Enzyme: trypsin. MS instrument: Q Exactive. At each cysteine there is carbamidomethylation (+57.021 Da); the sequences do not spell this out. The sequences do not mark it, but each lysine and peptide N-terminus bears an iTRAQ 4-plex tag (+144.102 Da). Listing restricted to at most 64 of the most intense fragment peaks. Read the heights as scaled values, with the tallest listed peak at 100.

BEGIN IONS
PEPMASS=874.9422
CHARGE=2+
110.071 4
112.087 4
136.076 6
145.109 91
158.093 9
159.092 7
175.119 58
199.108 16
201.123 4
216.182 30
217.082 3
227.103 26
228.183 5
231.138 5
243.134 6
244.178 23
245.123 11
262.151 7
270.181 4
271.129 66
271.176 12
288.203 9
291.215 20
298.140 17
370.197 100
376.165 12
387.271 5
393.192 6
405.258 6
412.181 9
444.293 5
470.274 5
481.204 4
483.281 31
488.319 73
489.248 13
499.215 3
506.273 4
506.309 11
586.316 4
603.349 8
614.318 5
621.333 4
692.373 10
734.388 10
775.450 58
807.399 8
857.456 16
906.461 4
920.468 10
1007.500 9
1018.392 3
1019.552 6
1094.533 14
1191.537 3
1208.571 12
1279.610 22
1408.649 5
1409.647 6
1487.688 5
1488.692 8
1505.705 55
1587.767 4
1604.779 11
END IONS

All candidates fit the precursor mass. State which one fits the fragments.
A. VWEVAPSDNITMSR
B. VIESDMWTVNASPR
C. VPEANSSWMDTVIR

Final answer: C, VPEANSSWMDTVIR.

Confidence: secure
Annotation: 175.119 (y1), 288.203 (y2), 387.271 (y3), 488.319 (y4), 603.349 (y5), 734.388 (y6), 920.468 (y7), 1007.500 (y8), 1094.533 (y9), 1208.571 (y10), 1279.610 (y11), 1408.649 (y12), 1505.705 (y13), 244.178 (b1), 470.274 (b3), 158.093 (y1-NH3), 271.176 (y2-NH3), 586.316 (y5-NH3), 1191.537 (y10-NH3), 1487.688 (y13-H2O), 1488.692 (y13-NH3), 216.182 (a1), 298.140 (int(PEA)), 412.181 (int(PEAN)), 499.215 (int(PEANS)), 112.087 (imm(R-NH3)), 159.092 (imm(W)), 145.109 (intact tag), 1409.647 (y12 13C)